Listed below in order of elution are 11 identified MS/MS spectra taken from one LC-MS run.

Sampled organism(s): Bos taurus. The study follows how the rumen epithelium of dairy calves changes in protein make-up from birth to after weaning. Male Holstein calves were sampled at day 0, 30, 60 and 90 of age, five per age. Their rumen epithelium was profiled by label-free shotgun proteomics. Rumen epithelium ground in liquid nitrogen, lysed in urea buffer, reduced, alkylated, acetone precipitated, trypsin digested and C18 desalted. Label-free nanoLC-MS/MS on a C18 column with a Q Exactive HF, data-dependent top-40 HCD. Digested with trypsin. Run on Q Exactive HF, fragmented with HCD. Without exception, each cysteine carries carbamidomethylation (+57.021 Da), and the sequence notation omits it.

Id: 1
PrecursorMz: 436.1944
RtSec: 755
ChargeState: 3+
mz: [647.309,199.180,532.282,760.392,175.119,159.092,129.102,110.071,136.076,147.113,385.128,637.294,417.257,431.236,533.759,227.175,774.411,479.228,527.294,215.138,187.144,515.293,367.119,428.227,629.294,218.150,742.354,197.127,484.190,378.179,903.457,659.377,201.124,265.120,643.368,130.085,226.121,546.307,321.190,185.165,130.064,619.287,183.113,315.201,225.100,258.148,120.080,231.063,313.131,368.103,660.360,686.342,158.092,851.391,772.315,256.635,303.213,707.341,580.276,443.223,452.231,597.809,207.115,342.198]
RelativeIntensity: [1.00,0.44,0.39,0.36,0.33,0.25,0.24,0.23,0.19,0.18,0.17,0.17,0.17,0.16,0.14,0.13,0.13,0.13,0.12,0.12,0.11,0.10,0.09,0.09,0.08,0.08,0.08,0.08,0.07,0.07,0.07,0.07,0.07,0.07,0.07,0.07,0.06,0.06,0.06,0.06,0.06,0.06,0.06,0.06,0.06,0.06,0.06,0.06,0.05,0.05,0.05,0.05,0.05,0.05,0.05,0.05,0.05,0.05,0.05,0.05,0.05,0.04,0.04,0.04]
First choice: CSHVWGTTCAK (prob. 0.99)
Mods: only the fixed ones | Monoisotopic mass: 1305.5594 Da | Protein's organism: Bos taurus | Precursor neutral mass: 1305.561 Da | Order taken from the database: C1-H3
Identified fragments:
110.071: immonium H
129.102: y1-H2O+
130.085: y1-NH3+
147.113: y1+
159.092: immonium W
201.124: y2-NH3+
218.150: y2+
367.119: b3-H2O+
378.179: y3+
385.128: b3+
479.228: y4+
484.190: b4+
580.276: y5+
619.287: y6-H2O+
637.294: y6+

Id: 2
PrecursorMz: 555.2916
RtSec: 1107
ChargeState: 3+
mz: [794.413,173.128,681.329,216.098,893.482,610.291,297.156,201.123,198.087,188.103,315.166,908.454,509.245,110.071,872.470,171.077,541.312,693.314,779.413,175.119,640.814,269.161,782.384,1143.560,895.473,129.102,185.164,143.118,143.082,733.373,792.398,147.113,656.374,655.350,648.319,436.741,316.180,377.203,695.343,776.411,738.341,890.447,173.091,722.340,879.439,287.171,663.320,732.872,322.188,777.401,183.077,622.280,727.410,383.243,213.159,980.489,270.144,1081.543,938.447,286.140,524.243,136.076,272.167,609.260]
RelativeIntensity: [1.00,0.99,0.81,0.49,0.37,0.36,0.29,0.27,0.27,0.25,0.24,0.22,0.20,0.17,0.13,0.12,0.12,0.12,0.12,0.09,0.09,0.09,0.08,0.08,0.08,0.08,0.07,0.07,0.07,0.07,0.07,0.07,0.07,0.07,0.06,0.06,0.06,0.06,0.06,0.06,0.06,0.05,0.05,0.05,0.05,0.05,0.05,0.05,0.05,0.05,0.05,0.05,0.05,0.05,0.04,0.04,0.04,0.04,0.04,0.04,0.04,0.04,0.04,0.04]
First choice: KADSYGAVPELKEEK (prob. 0.90)
Mods: none | Monoisotopic mass: 1662.8465 Da | Protein's organism: Bos taurus | Precursor neutral mass: 1662.853 Da | Order taken from the database: K1-A2, S4-G6, P9-E14
Identified fragments:
129.102: y1-H2O+
136.076: immonium Y
147.113: y1+
287.171: a3+
297.156: b3-H2O+
315.166: b3+
436.741: y7++
622.280: b6+
693.314: b7+
732.872: y13++
733.373: y13++ iso1
792.398: b8+
872.470: y7+
Probable co-eluting peptide: EAGLDVTTSHNPATPR/3 at m/z 555.94, with y1+ 175.119, y5+ 541.312, y6+ 655.350, y8+ 879.439, y9+ 980.489, y10+ 1081.543

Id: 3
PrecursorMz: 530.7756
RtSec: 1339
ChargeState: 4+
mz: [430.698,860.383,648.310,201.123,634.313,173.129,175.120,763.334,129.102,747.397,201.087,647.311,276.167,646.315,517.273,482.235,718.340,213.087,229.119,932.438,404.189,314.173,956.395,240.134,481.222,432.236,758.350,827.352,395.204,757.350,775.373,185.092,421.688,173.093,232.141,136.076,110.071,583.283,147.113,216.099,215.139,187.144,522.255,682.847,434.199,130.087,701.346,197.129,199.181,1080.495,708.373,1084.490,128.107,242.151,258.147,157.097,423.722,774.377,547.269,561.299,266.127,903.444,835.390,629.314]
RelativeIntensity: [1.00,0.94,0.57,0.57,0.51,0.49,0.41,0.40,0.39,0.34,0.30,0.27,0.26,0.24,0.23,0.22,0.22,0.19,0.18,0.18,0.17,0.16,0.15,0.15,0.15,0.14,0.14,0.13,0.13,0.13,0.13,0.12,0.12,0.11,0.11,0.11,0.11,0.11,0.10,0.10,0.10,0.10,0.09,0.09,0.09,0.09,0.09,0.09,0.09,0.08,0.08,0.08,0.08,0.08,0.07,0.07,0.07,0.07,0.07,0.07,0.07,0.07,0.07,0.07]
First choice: TTIHQLTLQKEEDTSGYR (prob. 0.90)
Mods: none | Monoisotopic mass: 2119.0546 Da | Protein's organism: Bos taurus | Precursor neutral mass: 2119.073 Da | Order taken from the database: T1-Q9, E12-D13, G16-Y17
Identified fragments:
110.071: immonium H
136.076: immonium Y
175.120: y1+
185.092: b2-H2O+
395.204: y3+
482.235: y4+
583.283: y5+
827.352: y7+
956.395: y8+
1084.490: y9+
Probable co-eluting peptide: TNEKVELQELNDR/3 at m/z 529.94, with b2+ 216.099, y3+ 404.189, y4+ 517.273, y5+ 646.315, b6+ 701.346, y6+ 774.377

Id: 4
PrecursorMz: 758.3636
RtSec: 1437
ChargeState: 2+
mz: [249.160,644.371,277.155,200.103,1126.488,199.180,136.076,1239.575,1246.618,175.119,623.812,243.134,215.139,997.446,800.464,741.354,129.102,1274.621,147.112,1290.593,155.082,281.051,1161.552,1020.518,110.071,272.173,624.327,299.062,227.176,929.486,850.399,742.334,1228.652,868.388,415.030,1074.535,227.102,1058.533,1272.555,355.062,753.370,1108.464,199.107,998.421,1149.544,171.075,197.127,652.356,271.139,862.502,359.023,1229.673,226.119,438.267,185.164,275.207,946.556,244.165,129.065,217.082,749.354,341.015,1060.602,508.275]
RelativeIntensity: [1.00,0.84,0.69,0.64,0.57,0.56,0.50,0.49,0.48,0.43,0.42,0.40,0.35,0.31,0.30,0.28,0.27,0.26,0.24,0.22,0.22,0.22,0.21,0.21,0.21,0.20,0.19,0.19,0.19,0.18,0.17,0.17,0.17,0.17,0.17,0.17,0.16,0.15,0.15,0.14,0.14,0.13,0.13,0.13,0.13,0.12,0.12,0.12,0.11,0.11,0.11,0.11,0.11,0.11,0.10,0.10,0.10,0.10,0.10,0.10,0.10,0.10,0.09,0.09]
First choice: YLIEEDEDAYKK (prob. 0.99)
Mods: none | Monoisotopic mass: 1514.7141 Da | Precursor neutral mass: 1514.713 Da | Order taken from the database: Y1-L2, D8-A9
Identified fragments:
129.102: y1-H2O+
136.076: immonium Y
147.112: y1+
249.160: a2+
275.207: y2+
277.155: b2+
438.267: y3+
624.327: y5+
749.354: parent-H2O++
753.370: y6+
850.399: y7-H2O+
868.388: y7+
997.446: y8+
1108.464: y9-H2O+
1126.488: y9+
1239.575: y10+

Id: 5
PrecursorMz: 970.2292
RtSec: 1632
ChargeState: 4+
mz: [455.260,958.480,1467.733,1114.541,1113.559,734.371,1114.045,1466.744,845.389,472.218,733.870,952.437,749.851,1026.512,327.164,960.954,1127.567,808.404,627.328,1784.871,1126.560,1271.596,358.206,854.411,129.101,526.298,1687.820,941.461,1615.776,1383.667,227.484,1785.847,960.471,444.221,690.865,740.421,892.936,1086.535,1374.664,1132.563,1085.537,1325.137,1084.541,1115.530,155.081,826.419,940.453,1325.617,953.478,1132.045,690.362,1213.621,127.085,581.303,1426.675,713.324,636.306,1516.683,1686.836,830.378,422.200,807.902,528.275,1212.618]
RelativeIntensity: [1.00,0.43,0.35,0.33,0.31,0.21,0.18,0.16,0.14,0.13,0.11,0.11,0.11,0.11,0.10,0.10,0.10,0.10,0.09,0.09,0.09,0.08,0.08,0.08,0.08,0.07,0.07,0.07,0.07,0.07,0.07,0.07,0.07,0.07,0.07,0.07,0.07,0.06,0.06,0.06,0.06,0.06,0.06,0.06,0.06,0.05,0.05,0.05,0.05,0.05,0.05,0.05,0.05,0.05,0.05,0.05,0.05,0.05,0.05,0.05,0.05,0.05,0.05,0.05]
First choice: KPSSQTSELPSETSGVAKPEEGPPTGSVSGNDITAPPNK (prob. 0.90)
Mods: none | Monoisotopic mass: 3876.8865 Da | Protein's organism: Bos taurus | Precursor neutral mass: 3876.888 Da | Order taken from the database: K1-Q5, T6-E8, P10-E12, T13-G15, K18-E21, P23-S27, G30-D32, P37-K39
Identified fragments:
127.085: int. GP-CO
129.101: y1-H2O+
155.081: int. GP
358.206: y3+
455.260: y4+
526.298: y5+
528.275: b5+
636.306: b12++
740.421: y7+
749.851: b15-H2O++
808.404: b16++
826.419: y17++
845.389: b8+
941.461: b9-NH3+
958.480: b9+
1026.512: y10+
1084.541: b33+++
1085.537: b21++
1113.559: y11+
1114.045: b22++
1114.541: b22++ iso1
1132.045: y23++
1212.618: y12+
1213.621: y12+ iso1
1271.596: b12+
1325.137: b27-NH3++
1374.664: b28-NH3++
1426.675: b29++
1516.683: b15+
1615.776: b16+
1686.836: b17+

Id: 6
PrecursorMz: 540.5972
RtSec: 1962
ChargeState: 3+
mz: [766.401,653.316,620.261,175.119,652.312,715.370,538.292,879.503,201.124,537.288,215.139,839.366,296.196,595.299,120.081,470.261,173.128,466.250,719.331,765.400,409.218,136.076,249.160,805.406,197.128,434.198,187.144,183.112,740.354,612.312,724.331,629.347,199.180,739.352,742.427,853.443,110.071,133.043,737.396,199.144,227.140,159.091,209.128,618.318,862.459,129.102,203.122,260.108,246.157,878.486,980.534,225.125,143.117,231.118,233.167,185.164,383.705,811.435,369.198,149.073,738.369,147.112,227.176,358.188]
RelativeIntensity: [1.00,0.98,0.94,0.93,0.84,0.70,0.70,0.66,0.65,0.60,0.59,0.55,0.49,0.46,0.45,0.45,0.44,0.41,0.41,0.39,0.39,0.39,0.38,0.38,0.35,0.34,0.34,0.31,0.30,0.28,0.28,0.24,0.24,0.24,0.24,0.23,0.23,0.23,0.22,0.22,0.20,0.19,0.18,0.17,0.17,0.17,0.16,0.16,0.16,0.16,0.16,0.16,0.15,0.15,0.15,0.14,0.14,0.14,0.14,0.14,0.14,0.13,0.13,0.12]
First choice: MQIM[Oxidation]THFPGAISDR (prob. 0.85)
Mods: oxidation on M4 | Monoisotopic mass: 1618.7596 Da | Protein's organism: Bos taurus | Precursor neutral mass: 1618.770 Da | Order taken from the database: M1-Q2, I3-F7, G9-D13
Identified fragments:
110.071: immonium H
120.081: immonium F
175.119: y1+
260.108: b2+
358.188: y7++
618.318: y6+
715.370: y7+

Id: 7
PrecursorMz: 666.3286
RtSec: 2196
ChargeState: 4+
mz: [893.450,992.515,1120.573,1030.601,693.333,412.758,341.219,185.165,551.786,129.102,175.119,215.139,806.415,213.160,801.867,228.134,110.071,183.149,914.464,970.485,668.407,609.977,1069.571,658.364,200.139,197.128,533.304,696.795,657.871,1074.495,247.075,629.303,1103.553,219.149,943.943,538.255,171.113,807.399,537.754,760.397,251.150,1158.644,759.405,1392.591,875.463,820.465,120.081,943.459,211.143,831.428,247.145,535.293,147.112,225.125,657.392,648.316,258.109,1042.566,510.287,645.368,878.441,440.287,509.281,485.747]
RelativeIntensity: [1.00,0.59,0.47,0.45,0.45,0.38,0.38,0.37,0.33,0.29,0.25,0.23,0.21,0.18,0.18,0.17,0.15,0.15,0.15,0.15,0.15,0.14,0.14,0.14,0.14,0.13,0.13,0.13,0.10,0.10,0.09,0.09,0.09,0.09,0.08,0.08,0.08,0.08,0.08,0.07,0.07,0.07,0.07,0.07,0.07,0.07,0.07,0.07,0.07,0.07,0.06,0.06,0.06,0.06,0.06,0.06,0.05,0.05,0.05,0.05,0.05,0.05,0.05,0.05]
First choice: EIGNLLHPSVPISDDEDADNKVER (prob. 0.90)
Mods: none | Monoisotopic mass: 2661.2882 Da | Protein's organism: Bos taurus | Precursor neutral mass: 2661.285 Da | Order taken from the database: E1-I2, G3-H7, P8-V10, P11-I12, S13-D15, E16-D17, N20-E23
Identified fragments:
110.071: immonium H
175.119: y1+
215.139: a2+
225.125: b2-H2O+
538.255: y9++
629.303: y17+++
645.368: y5+
696.795: y12++
760.397: y6+
801.867: y14++
807.399: y22+++
831.428: y7+
1042.566: b10-H2O+
1392.591: y12+

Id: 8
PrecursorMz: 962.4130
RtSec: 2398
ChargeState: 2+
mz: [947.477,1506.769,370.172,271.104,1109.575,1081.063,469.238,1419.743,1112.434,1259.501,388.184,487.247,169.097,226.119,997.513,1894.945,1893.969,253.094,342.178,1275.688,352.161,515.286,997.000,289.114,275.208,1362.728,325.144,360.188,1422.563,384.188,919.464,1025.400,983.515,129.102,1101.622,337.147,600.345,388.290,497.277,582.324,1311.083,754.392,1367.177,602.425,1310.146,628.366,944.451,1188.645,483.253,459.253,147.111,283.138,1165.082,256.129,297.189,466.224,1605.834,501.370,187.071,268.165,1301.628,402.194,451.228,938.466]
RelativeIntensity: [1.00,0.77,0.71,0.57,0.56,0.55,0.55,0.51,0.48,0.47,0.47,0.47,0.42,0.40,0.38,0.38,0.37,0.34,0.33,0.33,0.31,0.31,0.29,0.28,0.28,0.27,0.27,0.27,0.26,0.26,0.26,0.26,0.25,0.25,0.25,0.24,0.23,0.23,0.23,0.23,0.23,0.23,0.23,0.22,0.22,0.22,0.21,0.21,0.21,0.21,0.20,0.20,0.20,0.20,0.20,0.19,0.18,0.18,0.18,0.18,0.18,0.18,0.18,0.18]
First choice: EGITTYFSGNCTMEDAK (prob. 0.90)
Mods: only the fixed ones | Monoisotopic mass: 1922.8026 Da | Protein's organism: Bos taurus | Precursor neutral mass: 1922.811 Da | Order taken from the database: E1-G2, I3-T5, G9-A16
Identified fragments:
129.102: y1-H2O+
147.111: y1+
187.071: b2+
1025.400: y9+
1112.434: y10+
1259.501: y11+
1422.563: y12+

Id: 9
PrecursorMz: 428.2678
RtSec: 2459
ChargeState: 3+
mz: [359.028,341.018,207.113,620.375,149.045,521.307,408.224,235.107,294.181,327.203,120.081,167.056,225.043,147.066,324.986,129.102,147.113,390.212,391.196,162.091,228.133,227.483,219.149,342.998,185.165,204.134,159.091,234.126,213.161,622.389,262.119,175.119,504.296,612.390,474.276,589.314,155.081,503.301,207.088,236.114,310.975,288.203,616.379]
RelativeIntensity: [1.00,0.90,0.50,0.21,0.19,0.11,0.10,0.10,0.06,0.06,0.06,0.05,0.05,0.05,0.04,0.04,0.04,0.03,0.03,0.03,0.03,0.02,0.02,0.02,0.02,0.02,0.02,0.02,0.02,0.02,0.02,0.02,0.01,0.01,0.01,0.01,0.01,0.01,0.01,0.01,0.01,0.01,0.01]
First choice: IKVPTQIIWGK (prob. 0.90)
Mods: none | Monoisotopic mass: 1281.7809 Da | Protein's organism: Bos taurus | Precursor neutral mass: 1281.782 Da | Order taken from the database: I1-K2, V3-Q6
Identified fragments:
129.102: y1-H2O+
147.113: y1+
159.091: immonium W
204.134: y2+
390.212: y3+
503.301: y4+
521.307: y9++
616.379: y5+

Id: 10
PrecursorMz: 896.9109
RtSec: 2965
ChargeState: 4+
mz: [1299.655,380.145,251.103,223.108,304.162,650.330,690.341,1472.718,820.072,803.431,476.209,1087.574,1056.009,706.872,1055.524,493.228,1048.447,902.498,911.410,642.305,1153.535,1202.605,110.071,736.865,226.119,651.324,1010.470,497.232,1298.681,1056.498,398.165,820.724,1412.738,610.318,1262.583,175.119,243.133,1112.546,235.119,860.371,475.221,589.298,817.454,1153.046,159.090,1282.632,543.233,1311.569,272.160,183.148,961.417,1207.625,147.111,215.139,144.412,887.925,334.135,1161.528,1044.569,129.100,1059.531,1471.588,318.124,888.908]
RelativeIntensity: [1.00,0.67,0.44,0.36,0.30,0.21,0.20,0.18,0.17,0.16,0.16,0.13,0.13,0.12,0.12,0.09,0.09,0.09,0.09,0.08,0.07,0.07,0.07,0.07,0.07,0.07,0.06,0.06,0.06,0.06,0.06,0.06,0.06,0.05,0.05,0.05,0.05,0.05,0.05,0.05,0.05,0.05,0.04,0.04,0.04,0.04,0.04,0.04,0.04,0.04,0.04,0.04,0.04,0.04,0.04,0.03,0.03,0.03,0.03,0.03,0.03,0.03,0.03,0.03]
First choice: KFCASGPYVGEDCPQWMVPITISTSEDSSHAK (prob. 0.90)
Mods: only the fixed ones | Monoisotopic mass: 3583.6058 Da | Protein's organism: Bos taurus | Precursor neutral mass: 3583.614 Da | Order taken from the database: K1-Y8, G10-D12, P14-V18, P19-I20, S25-A31
Identified fragments:
110.071: immonium H
129.100: y1-H2O+
147.111: y1+
159.090: immonium W
497.232: b9-NH3++
736.865: y14++
860.371: y8+
911.410: b8+
961.417: y9+
1010.470: b9+
1048.447: y10+
1161.528: y11+
1262.583: y12+
1311.569: b12+
1471.588: b13+
1472.718: y14+

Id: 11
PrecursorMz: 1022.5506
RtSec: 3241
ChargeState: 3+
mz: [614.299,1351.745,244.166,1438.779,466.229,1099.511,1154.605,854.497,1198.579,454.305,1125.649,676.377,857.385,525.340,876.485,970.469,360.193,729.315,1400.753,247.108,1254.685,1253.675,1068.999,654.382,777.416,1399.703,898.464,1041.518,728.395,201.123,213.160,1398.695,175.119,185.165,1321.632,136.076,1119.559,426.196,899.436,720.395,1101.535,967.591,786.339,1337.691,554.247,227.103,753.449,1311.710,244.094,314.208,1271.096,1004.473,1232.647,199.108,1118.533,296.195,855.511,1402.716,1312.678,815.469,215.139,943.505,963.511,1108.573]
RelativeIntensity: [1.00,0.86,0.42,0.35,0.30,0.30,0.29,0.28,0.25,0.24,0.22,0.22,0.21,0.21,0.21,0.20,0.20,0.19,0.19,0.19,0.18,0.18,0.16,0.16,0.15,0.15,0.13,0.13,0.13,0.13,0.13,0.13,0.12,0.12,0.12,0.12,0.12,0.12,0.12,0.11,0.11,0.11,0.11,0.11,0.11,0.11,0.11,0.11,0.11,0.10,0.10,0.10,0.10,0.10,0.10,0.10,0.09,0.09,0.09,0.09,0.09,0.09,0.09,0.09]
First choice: YTLPPGVDPTLVSSSLSPEGTLTVEAPLPK (prob. 0.99)
Mods: none | Monoisotopic mass: 3064.6220 Da | Protein's organism: Bos taurus | Precursor neutral mass: 3064.630 Da | Order taken from the database: Y1-V7, D8-T10, S13-L16, G20-T21, P27-L28, P29-K30
Identified fragments:
136.076: immonium Y
185.165: int. LV-CO
199.108: int. PT
201.123: int. SL
213.160: int. LV
215.139: int. TL
227.103: int. PE
244.166: y2+
247.108: b2-H2O+
296.195: int. TLV-H2O
314.208: int. TLV
360.193: b3-H2O+
454.305: y4+
466.229: int. PPGVD
525.340: y5+
654.382: y6+
676.377: y13++
728.395: b7+
753.449: y7+
854.497: y8+
898.464: y18-NH3++
967.591: y9+
1041.518: b10+
1125.649: y11+
1154.605: b11+
1253.675: b12+
1254.685: y12+
1351.745: y13+
1438.779: y14+